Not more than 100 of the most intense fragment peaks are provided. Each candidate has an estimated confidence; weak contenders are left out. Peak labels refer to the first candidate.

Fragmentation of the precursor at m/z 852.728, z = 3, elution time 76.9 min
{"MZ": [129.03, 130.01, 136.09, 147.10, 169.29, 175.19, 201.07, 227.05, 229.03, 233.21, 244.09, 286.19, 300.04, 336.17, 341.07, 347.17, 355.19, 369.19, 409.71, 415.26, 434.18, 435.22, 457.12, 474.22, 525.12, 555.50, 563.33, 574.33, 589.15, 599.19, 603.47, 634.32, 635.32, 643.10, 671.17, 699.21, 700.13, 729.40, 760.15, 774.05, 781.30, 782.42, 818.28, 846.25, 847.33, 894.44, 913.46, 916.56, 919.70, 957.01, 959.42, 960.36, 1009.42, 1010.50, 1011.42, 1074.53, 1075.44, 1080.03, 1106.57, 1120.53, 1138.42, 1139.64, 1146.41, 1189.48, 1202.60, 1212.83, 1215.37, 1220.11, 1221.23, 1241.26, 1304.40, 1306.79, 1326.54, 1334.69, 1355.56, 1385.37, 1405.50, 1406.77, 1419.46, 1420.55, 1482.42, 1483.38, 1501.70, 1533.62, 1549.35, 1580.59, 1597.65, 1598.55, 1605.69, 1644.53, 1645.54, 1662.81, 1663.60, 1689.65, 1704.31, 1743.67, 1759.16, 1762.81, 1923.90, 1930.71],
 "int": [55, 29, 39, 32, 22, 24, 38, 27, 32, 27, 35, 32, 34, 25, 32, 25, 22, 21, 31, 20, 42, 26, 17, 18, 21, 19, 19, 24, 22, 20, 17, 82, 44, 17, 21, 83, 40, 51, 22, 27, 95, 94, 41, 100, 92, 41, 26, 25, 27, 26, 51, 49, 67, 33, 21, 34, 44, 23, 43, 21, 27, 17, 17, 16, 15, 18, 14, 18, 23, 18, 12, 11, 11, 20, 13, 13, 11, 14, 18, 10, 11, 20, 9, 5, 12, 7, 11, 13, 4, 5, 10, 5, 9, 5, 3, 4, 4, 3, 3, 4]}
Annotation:
y1	147.10
y3	347.17
y4	434.18
y5	563.33
y6	634.32
y7	781.30
y8	894.44
y9	1009.42
y14	1597.65
b2	286.19
b3	415.26
b6	699.21
b7	846.25
b8	959.42
b9	1074.53
b10	1189.48
b11	1304.40
b12	1419.46
b14	1662.81
y1-H2O	129.03
y10-NH3	1120.53
y14-NH3	1580.59
b14-H2O	1644.53
b14-NH3	1645.54
y6 M+1	635.32
b6 M+1	700.13
y9 M+1	1010.50
b12 M+1	1420.55
y14 M+1	1598.55
Proposed sequence: ERENGLFLDDDDQDLFAESTVK
Estimated confidence: confident
Modifications: none
Calculated mass: 2555.1664 Da
Intensity explained: 39%
Bond coverage: 17 of 21
Order not shown by the fragments: E1-R2, N4-L6, T20-V21

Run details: The sample was taken from Xenopus laevis. The sample: material: egg extract; extract: biotinylated H3.3 N-terminal tail peptide pull-down, streptavidin beads. Enzymatic digestion was performed using trypsin. Acquisition details: instrument Orbitrap Fusion, fragmentation HCD. Fragment m/z values are accurate only to about 0.5.